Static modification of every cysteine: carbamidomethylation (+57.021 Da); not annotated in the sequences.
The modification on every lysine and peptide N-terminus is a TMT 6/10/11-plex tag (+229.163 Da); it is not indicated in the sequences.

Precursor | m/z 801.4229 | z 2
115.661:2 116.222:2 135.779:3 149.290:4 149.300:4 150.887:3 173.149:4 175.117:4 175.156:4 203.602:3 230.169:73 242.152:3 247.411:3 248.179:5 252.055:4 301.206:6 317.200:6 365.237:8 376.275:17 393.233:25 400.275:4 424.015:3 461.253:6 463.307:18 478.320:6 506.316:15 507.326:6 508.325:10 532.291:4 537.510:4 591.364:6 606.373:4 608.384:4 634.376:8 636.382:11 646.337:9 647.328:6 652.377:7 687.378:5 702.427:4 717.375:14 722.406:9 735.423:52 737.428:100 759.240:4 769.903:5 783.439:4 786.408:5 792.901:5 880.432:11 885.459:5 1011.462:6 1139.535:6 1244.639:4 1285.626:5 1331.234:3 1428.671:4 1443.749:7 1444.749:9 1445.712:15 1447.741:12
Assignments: 230.169 is intact tag, 317.200 is b1, 376.275 is y1, 461.253 is b3, 463.307 is y2, 532.291 is b4, 591.364 is y3, 646.337 is b5, 717.375 is b6, 722.406 is y4, 792.901 is precursor-NH3++, 880.432 is b7, 885.459 is y5, 1011.462 is b8, 1139.535 is b9, 1285.626 is y10
Likeliest peptide: SGSANAYMQSK (secure)
Modified residues: only the fixed ones; Molecular formula: C62[13C]8H114N16[15N]2O22S; Mass error: +1.7 ppm; Bonds covered: 9 of 10; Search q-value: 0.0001; Residues whose order the peaks leave open: G2-S3

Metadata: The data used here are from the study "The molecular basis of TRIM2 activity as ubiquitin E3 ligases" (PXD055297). Species in the dataset: Homo sapiens and Mus musculus. Sample conditions: method: TMT isobaric labelling, high pH reversed-phase fractionation, nanoLC-MS/MS DDA; fraction: fraction 11. Enzymatic digestion was performed using trypsin. Fragmentation type: HCD.